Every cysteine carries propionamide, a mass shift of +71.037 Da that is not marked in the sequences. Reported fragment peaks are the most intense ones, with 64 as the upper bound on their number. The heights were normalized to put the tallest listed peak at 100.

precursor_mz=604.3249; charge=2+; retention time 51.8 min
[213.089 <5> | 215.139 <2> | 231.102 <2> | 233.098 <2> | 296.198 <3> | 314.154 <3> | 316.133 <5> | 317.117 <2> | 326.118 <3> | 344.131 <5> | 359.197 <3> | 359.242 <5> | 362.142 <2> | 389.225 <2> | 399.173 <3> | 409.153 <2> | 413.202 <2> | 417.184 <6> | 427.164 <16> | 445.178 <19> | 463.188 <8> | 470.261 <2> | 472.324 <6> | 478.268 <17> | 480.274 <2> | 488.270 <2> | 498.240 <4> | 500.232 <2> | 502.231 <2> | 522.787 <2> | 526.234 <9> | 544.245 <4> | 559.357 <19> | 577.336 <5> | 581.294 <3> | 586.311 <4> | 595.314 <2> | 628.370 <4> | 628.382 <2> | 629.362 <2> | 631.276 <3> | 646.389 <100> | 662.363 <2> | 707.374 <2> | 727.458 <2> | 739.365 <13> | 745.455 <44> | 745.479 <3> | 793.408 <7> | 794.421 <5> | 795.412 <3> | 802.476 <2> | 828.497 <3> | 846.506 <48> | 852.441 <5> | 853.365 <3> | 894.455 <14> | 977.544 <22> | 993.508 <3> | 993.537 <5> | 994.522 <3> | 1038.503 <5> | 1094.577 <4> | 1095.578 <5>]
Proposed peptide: ETMTVSSLAIR
Confidence: 0.99
Mods: none | Elemental formula: C50H90N14O18S | Calculated monoisotopic mass: 1206.6278 Da | Precursor error: +6.1 ppm | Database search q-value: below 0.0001 | Observed mass: 1206.635 Da | Order taken from the database: E1-T2, A9-R11
Marked peaks:
213.089  b2-H2O
231.102  b2
344.131  b3-H2O
359.242  y3
362.142  b3
445.178  b4-H2O
463.188  b4
472.324  y4
480.274  y9-H2O++
544.245  b5-H2O
559.357  y5
595.314  parent-H2O++
628.382  y6-H2O
629.362  y6-NH3
631.276  b6-H2O
646.389  y6
727.458  y7-H2O
745.455  y7
828.497  y8-H2O
846.506  y8
977.544  y9

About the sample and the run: The sample was obtained from Homo sapiens. Sample conditions: material: cerebral cortex; clinical group: chronic traumatic encephalopathy; extract: sarkosyl-insoluble fraction. Proteolytic enzyme: trypsin. These spectra were measured on timsTOF Pro.